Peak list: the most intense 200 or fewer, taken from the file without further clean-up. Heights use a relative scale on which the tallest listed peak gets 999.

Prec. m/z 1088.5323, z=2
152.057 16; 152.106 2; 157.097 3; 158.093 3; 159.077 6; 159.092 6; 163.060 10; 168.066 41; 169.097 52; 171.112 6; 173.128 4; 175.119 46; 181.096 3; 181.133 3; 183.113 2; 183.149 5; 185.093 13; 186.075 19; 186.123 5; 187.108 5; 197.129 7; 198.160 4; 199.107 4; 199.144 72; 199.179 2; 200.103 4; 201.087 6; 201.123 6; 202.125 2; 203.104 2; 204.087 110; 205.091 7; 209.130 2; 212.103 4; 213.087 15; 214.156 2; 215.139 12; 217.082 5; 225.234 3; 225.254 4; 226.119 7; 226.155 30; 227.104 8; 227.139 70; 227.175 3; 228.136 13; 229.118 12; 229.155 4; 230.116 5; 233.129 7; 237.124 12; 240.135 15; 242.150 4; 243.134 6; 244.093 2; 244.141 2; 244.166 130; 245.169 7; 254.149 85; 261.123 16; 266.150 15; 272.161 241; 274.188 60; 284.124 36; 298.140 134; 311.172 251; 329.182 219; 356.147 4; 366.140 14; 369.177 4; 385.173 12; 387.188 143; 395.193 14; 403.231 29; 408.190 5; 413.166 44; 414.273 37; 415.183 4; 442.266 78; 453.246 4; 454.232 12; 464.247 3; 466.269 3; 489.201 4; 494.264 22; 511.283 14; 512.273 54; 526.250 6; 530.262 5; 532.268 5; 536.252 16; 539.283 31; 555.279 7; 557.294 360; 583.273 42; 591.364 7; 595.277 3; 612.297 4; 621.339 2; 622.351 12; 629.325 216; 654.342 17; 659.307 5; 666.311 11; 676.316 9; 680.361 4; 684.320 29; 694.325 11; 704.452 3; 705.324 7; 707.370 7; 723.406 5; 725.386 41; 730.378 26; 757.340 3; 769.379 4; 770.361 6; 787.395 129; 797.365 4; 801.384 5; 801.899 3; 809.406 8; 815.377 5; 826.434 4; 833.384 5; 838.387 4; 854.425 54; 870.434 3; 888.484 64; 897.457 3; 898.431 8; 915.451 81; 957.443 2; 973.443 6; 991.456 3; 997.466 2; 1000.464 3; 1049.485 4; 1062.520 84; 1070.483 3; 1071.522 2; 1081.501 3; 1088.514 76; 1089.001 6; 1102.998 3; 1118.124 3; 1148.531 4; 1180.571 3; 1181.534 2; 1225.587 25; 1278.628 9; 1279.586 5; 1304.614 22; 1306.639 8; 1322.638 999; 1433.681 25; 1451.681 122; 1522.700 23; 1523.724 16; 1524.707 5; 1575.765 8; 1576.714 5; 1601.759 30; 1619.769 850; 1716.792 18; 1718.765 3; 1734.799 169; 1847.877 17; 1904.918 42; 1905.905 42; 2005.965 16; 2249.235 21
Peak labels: y1 = 175.119; y2 = 274.188; y3 = 403.231; y4 = 532.268; y5 = 629.325; y6 = 730.378; y7 = 787.395; y8 = 915.451; y9 = 1062.520; y10 = 1225.587; y11 = 1322.638; y12 = 1451.681; y14 = 1619.769; y15 = 1734.799; y16 = 1847.877; y17 = 1904.918; y18 = 2005.965; b1 = 171.112; b2 = 272.161; b3 = 329.182; b4 = 442.266; b5 = 557.294; b6 = 654.342; b7 = 725.386; b8 = 854.425; y1-NH3 = 158.093; y5-NH3 = 612.297; y7-H2O = 769.379; y7-NH3 = 770.361; y8-NH3 = 898.431; y12-H2O = 1433.681; y14-H2O = 1601.759; y14-H2O(2+) = 801.384; y15-H2O = 1716.792; b2-H2O = 254.149; b3-H2O = 311.172; b5-H2O = 539.283; b7-H2O = 707.370; a2 = 244.166; a4 = 414.273; a8 = 826.434; TG internal = 159.077; PA internal = 169.097; TP-H2O internal = 181.096; DP-CO internal = 185.093; TP internal = 199.107; AE internal = 201.087; LD-CO internal = 201.123; DP internal = 213.087; EP internal = 227.104; LD internal = 229.118; PY-CO internal = 233.129; PY internal = 261.123; DPA internal = 284.124; PAE internal = 298.140; PEE internal = 356.147; GTPE internal = 385.173; TGLD internal = 387.188; PAEP internal = 395.193; PYF internal = 408.190; DPAE internal = 413.166; PYFQ internal = 536.252; PYFQGT internal = 694.325; PAEPYF internal = 705.324; LD-CO internal M+1 = 202.125; a2 M+1 = 245.169; y17 M+1 = 1905.905
Peptide call: [Carbamidomethyl]-ITGLDPAEPYFQGTPEEVR
Confidence: 85%
Modifications: carbamidomethylation on the N-terminus
Monoisotopic mass: 2175.0484 Da
Matched intensity: 81%
From protein: Pancreatic triacylglycerol lipase (Pnlip, Q6P8U6)
Location: 189-207

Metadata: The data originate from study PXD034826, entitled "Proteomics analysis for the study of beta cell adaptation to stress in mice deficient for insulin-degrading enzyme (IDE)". Organism(s): Mus musculus. Experimental condition: strain: NOD; material: pancreatic islets. The sample was digested using trypsin. For these measurements the instrument was timsTOF. Peaks come from MaxQuant's processed lists, in which most multiply charged fragments are given as 1+.